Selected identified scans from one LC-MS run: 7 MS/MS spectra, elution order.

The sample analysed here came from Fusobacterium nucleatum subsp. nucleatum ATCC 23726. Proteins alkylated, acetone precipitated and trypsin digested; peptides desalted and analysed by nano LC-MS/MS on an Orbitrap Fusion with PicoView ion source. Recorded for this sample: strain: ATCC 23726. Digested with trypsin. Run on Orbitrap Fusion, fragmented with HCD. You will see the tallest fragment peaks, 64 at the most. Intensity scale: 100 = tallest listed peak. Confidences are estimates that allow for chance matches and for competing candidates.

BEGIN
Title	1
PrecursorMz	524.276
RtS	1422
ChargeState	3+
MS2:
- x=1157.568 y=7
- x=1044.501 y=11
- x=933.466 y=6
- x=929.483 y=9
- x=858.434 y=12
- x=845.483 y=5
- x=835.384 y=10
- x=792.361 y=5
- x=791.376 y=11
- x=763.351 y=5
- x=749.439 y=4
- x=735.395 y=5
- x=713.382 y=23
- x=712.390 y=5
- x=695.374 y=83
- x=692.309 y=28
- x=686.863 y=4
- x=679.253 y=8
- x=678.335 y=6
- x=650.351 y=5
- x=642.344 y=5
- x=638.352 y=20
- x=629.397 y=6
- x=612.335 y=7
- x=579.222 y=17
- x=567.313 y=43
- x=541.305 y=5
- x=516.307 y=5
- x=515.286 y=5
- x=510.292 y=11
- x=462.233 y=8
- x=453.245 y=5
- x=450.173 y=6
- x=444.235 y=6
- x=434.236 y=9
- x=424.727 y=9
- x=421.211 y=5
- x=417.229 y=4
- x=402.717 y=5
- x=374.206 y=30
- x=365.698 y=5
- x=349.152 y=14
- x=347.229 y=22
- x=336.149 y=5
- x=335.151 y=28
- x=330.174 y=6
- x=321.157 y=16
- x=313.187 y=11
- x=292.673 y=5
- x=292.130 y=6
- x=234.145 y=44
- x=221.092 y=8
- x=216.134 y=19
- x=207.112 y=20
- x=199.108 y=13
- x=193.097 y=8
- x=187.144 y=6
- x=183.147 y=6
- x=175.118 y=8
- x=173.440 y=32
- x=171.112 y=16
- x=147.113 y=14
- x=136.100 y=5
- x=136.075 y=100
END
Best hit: TPSKIDAYGAGYISK
Confidence: 0.99
Modifications: none; Theoretical neutral mass: 1569.8039 Da; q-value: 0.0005
Explained peaks: imm. Y (136.075), y1 (147.113), a2 (171.112), int(YG-CO) (193.097), b2 (199.108), y2-H2O (216.134), int(YG) (221.092), y2 (234.145), int(AYG) (292.130), int(PSK) (313.187), y3 (347.229), int(YGAG) (349.152), y8-NH3++ (421.211), y4 (510.292), y5 (567.313), int(PSKIDA) (612.335), y6 (638.352), b6 (642.344), y13++ (686.863), y7 (695.374), b7 (713.382), y8 (858.434), b9 (933.466), y10 (1044.501)

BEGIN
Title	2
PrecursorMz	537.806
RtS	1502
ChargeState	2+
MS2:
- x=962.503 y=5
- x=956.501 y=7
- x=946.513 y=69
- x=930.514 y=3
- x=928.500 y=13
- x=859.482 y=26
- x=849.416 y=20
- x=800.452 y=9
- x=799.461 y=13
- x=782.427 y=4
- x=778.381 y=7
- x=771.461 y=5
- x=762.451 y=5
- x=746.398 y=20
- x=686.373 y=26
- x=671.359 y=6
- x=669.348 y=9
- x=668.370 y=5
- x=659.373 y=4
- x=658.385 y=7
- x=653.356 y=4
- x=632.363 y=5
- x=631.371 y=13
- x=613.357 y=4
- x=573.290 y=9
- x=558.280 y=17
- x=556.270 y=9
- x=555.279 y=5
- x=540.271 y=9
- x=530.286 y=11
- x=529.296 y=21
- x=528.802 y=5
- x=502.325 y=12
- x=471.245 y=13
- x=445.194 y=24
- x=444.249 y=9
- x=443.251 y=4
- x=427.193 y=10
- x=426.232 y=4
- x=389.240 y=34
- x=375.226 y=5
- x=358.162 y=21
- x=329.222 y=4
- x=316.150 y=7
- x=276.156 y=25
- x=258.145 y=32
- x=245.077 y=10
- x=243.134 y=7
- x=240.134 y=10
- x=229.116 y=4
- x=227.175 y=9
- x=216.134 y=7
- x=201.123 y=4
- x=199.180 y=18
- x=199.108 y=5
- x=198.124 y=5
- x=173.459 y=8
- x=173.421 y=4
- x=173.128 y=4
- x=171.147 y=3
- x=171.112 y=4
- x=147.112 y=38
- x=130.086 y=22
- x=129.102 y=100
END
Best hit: KSLDEILEK
Confidence: 0.99
Modifications: none; Theoretical neutral mass: 1073.5968 Da; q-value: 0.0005
Explained peaks: y1-H2O (129.102), y1-NH3 (130.086), y1 (147.112), int(SL-CO) (173.128), b2-H2O (198.124), b2-NH3 (199.108), int(SL) (201.123), b2 (216.134), int(EI) (243.134), int(DE) (245.077), y2-H2O (258.145), y2 (276.156), int(SLD) (316.150), b3 (329.222), int(LDE) (358.162), y3 (389.240), b4-H2O (426.232), b4 (444.249), int(SLDE) (445.194), int(LDEI) (471.245), y4 (502.325), parent-H2O++ (528.802), parent-NH3++ (529.296), b5-H2O (555.279), b5-NH3 (556.270), b5 (573.290), y5-H2O (613.357), y5 (631.371), b6-H2O (668.370), b6-NH3 (669.348), b6 (686.373), y6 (746.398), a7 (771.461), b7-NH3 (782.427), b7 (799.461), y7 (859.482), b8 (928.500), y8 (946.513)
Likely co-fragmented peptide: ILASC[Carbamidomethyl]GVLDK, 2+, precursor 538.29. Ions: b2 (227.175), y3 (375.226), y7 (778.381), y8 (849.416), y9 (962.503)

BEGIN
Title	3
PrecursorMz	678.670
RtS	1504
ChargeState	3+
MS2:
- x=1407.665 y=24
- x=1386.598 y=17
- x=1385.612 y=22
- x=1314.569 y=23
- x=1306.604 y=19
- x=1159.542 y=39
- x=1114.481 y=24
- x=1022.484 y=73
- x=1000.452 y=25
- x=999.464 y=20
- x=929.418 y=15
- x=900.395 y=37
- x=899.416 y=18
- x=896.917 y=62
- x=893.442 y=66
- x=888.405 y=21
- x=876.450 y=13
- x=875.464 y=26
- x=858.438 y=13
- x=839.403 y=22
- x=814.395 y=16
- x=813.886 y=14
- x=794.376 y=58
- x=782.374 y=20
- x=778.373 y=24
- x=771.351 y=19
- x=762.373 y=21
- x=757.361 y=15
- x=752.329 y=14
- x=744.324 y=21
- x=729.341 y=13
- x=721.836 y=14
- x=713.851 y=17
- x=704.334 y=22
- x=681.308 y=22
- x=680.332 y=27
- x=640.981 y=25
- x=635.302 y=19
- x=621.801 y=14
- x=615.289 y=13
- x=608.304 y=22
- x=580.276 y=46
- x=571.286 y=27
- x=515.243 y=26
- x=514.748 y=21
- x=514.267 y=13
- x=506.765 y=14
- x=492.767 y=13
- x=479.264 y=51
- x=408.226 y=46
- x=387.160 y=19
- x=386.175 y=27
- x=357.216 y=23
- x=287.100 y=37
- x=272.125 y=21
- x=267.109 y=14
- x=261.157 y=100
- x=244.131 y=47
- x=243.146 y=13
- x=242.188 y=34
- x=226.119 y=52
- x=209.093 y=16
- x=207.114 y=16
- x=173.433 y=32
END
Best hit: LKDNGVTFHEVDAEAFNK
Confidence: 0.99
Modifications: none; Theoretical neutral mass: 2032.9854 Da; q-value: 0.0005
Explained peaks: b2 (242.188), y2-H2O (243.146), y2-NH3 (244.131), y2 (261.157), int(HE) (267.109), int(AEA) (272.125), int(DNG) (287.100), b3 (357.216), y3 (408.226), y4 (479.264), b9++ (506.765), b10++ (571.286), y10++ (580.276), y5 (608.304), y17+++ (640.981), y12++ (704.334), b13++ (713.851), b14++ (778.373), y14++ (782.374), y7 (794.376), b15++ (813.886), b15++ isotope (814.395), y15++ (839.403), b8-NH3 (858.438), b8 (875.464), y16-NH3++ (888.405), y8 (893.442), y16++ (896.917), y9 (1022.484), y10 (1159.542), y11 (1306.604), y12 (1407.665)

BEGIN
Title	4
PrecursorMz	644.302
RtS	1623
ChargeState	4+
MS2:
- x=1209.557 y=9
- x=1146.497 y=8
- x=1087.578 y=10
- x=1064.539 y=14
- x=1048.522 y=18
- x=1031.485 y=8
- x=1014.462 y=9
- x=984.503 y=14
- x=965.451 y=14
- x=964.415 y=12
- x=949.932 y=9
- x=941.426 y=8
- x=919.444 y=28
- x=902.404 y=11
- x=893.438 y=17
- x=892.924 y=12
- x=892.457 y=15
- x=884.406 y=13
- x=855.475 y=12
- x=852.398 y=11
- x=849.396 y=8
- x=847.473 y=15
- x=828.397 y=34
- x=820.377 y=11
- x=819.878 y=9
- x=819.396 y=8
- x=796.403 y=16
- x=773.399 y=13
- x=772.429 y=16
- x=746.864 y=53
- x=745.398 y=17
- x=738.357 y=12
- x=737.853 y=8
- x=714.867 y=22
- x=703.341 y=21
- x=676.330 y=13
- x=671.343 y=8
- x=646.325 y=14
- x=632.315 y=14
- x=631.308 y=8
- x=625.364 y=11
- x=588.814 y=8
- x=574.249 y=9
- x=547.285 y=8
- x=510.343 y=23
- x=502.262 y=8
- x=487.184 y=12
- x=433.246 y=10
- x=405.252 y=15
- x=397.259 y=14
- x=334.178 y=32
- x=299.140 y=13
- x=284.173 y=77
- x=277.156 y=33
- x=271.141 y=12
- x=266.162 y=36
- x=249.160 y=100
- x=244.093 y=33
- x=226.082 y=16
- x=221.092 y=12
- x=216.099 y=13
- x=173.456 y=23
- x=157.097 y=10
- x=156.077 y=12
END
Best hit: LYGVNENEYSNDKEM[Oxidation]FDLIHK
Confidence: 0.99
Modifications: oxidation on M15; Theoretical neutral mass: 2573.1744 Da; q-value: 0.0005
Explained peaks: int(GV) (157.097), int(NE-CO) (216.099), int(YG) (221.092), int(NE-H2O) (226.082), int(NE) (244.093), a2 (249.160), y2-H2O (266.162), int(GVN) (271.141), b2 (277.156), y2 (284.173), b3 (334.178), y3 (397.259), a4 (405.252), b4 (433.246), int(NENE) (487.184), y4 (510.343), b5 (547.285), y9++ (588.814), y5 (625.364), y10++ (646.325), y11-CH4SO++ (671.343), b6 (676.330), y11++ (703.341), y12-CH4SO++ (714.867), y12-H2O++ (737.853), y12-NH3++ (738.357), y12++ (746.864), y6 (772.429), y13-H2O++ (819.396), y13-NH3++ (819.878), y13-NH3++ isotope (820.377), y13++ (828.397), y7-CH4SO (855.475), y14-NH3++ (884.406), y14++ (892.924), b8-NH3 (902.404), y15-NH3++ (941.426), y15++ (949.932), y16++ (1014.462), y8-NH3 (1031.485), y8 (1048.522)

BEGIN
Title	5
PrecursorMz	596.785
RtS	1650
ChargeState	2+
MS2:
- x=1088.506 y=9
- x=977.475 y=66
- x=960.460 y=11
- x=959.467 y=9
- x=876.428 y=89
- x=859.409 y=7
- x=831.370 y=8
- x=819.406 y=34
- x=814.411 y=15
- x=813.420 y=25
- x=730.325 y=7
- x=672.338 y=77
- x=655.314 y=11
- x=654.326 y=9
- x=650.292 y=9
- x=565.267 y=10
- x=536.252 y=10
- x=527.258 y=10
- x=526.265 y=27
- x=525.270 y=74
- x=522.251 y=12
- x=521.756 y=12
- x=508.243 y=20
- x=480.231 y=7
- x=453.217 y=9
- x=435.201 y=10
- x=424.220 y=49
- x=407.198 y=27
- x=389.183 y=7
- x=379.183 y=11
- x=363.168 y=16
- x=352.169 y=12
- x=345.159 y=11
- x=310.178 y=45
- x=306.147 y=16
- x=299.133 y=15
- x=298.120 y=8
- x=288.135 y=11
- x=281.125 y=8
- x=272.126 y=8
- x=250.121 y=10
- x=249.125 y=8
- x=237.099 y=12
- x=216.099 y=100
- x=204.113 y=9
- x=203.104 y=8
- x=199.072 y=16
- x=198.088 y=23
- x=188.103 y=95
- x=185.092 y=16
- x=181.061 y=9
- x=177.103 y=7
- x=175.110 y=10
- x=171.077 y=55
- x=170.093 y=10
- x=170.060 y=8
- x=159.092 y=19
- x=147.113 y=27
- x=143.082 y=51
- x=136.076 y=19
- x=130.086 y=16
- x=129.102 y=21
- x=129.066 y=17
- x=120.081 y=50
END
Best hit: NTTGFFTNYK
Confidence: 0.99
Modifications: none; Theoretical neutral mass: 1191.5560 Da; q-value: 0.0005
Explained peaks: imm. F (120.081), y1-H2O (129.102), y1-NH3 (130.086), imm. Y (136.076), y1 (147.113), int(TT-CO) (175.110), int(TT-H2O) (185.092), a2 (188.103), b2-H2O (198.088), b2-NH3 (199.072), int(TT) (203.104), b2 (216.099), int(FT) (249.125), int(TGF-H2O) (288.135), b3-H2O (299.133), int(TGF) (306.147), y2 (310.178), int(FTN-H2O) (345.159), int(GFF) (352.169), int(FTN) (363.168), y3-NH3 (407.198), y3 (424.220), int(TGFF) (453.217), y8-H2O++ (480.231), y4-NH3 (508.243), y4 (525.270), b6-H2O (650.292), y5-H2O (654.326), y5-NH3 (655.314), y5 (672.338), y6 (819.406), y7-NH3 (859.409), y7 (876.428), y8-H2O (959.467), y8 (977.475)

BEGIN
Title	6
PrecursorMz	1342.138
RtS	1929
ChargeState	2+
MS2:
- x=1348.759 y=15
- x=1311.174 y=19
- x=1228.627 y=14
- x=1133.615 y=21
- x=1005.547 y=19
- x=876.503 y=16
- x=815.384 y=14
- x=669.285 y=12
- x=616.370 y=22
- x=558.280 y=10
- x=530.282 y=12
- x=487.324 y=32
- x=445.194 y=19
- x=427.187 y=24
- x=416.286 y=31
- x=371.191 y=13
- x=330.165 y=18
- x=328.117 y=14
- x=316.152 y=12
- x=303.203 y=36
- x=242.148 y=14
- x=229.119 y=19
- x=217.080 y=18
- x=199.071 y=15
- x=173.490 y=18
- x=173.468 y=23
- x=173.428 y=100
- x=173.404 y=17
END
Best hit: VESELQEM[Oxidation]DEESKQEFLEALGVK
Confidence: 0.99
Modifications: oxidation on M8; Theoretical neutral mass: 2682.2582 Da; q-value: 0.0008
Explained peaks: int(ES-H2O) (199.071), int(ES) (217.080), b2 (229.119), int(LQ) (242.148), y3 (303.203), b3 (316.152), int(SEL) (330.165), int(ELQ) (371.191), y4 (416.286), b4-H2O (427.187), b4 (445.194), y5 (487.324), a5 (530.282), b5 (558.280), y6 (616.370), b7 (815.384), y9 (1005.547), y10 (1133.615), y12 (1348.759)

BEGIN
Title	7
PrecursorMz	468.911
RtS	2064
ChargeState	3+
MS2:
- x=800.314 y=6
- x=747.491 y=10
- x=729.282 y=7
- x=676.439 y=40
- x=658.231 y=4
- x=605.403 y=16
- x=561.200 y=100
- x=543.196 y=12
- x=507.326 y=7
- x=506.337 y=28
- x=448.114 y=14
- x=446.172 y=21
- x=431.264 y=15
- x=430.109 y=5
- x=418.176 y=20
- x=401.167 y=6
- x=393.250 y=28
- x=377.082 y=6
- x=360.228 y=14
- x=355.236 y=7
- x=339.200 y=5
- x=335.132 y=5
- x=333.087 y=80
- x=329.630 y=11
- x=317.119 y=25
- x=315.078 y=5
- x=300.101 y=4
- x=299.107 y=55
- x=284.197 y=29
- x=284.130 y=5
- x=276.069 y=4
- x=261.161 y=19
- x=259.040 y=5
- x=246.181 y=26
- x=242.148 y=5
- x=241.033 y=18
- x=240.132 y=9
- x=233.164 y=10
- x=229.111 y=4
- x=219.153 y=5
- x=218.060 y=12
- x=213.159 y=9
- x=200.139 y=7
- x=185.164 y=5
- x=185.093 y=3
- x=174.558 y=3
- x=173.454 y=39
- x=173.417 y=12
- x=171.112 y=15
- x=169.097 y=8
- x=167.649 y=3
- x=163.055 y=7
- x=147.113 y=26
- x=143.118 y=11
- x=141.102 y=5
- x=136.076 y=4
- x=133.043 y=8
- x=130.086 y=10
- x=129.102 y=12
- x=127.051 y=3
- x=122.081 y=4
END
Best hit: C[Carbamidomethyl]GDIDPAAVLFVK
Confidence: 0.99
Modifications: carbamidomethylation on C1; Theoretical neutral mass: 1403.7119 Da; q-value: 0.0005
Explained peaks: y1-H2O (129.102), y1-NH3 (130.086), a1 (133.043), int(PA-CO) (141.102), int(AV-CO) (143.118), y1 (147.113), int(PA) (169.097), int(AV) (171.112), int(VL-CO) (185.164), int(VL) (213.159), b2 (218.060), int(LF-CO) (233.164), y2 (246.181), int(LF) (261.161), int(AVL) (284.197), b3-H2O (315.078), b3 (333.087), int(PAAV) (339.200), int(AAVL) (355.236), int(VLF) (360.228), y3 (393.250), int(GDID) (401.167), a4 (418.176), int(AVLF) (431.264), b4 (446.172), y4 (506.337), b5-H2O (543.196), b5 (561.200), y5 (605.403), y6 (676.439), b7 (729.282), b8 (800.314)